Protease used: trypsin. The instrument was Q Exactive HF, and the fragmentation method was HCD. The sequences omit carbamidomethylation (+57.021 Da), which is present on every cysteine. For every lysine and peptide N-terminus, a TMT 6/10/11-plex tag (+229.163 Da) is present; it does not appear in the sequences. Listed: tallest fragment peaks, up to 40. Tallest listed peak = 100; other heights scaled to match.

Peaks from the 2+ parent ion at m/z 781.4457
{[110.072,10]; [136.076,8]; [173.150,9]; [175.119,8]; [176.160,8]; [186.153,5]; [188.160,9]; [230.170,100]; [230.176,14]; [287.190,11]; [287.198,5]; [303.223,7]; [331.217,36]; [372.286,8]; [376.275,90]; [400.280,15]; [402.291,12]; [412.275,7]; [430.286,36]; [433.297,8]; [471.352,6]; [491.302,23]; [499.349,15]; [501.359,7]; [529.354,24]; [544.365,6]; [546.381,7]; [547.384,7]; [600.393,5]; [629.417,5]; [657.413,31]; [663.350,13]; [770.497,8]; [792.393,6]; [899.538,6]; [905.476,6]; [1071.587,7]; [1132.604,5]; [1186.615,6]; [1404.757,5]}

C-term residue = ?
The residue is lysine (K).

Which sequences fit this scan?
TVVQLEGDN(+0.98)K
Probability correct: 0.99
Other possibilities: nothing close

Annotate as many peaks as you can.
- whole tag, 230.170
- a1, 303.223
- b1, 331.217
- y1, 376.275
- a2, 402.291
- b2-H2O, 412.275
- b2, 430.286
- y2, 491.302
- a3, 501.359
- b3, 529.354
- a4, 629.417
- b4, 657.413
- y4, 663.350
- b5, 770.497
- y5, 792.393
- b6, 899.538
- y6, 905.476
- b8, 1071.587
- y8, 1132.604
- b9, 1186.615

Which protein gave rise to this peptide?
Fatty acid-binding protein, liver (FABP1, P07148), residues 81 to 90 (not unique: other genes encoding it, 1).

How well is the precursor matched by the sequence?
Calc. m/z 781.4455, error +0.2 ppm.

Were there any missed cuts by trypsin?
No.

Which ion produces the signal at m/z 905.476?
At m/z 905.476 the ion is y6, which denotes the last 6 residues (LEGDNK), charge 1+.